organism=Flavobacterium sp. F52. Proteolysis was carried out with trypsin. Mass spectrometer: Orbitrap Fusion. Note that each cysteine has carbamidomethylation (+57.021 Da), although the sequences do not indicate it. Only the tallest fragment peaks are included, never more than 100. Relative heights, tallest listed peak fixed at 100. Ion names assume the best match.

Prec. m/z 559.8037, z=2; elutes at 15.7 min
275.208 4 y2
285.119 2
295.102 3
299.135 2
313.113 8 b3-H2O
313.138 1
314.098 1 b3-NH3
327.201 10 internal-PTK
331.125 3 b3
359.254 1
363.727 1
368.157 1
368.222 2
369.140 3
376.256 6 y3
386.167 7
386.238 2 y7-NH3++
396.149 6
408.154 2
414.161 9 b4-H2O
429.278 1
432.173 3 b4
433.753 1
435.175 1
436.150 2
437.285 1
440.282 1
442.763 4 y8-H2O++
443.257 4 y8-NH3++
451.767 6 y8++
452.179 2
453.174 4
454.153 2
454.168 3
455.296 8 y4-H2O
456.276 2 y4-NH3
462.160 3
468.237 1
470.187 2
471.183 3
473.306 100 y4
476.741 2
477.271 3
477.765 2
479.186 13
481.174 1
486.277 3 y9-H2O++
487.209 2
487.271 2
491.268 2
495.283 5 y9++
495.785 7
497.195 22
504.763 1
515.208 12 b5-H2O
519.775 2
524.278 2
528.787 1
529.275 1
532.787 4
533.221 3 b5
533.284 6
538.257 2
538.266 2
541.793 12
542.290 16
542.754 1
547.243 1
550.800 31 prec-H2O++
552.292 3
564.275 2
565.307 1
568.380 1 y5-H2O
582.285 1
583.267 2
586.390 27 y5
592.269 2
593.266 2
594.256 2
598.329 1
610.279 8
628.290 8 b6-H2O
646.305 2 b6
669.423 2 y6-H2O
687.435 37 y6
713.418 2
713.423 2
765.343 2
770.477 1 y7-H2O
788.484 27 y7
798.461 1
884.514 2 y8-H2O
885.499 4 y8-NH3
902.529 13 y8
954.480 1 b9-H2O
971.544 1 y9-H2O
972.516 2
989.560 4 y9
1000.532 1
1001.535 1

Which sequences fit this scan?
ESNTTIPTKK
Confidence: secure
Alternative assignments: none in contention